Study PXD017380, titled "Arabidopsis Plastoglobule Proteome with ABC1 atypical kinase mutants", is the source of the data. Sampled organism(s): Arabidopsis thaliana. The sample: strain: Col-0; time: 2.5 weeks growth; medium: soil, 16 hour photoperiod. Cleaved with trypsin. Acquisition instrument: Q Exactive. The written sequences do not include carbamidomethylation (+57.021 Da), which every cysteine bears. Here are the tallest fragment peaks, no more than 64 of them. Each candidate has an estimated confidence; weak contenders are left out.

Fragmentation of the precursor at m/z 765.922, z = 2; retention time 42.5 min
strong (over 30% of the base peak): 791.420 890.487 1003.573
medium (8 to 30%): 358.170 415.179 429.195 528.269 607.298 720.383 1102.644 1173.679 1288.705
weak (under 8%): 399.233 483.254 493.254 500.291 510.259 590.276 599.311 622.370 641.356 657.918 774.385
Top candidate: IEDAVLVALNNGFR
Confidence: 99%
PTMs: none; Elemental formula: C68H111N19O21; Matched intensity: 83%; Bond coverage: 9 of 13; Stretches of unproven order: I1-E2, N11-R14
Fragment matches: y4 = 493.25, b5-H2O = 510.26, b5 = 528.27, y5-NH3 = 590.28, y5 = 607.30, b6 = 641.36, y6 = 720.38, y7 = 791.42, y8 = 890.49, y9 = 1003.57, y10 = 1102.64, y11 = 1173.68, y12 = 1288.71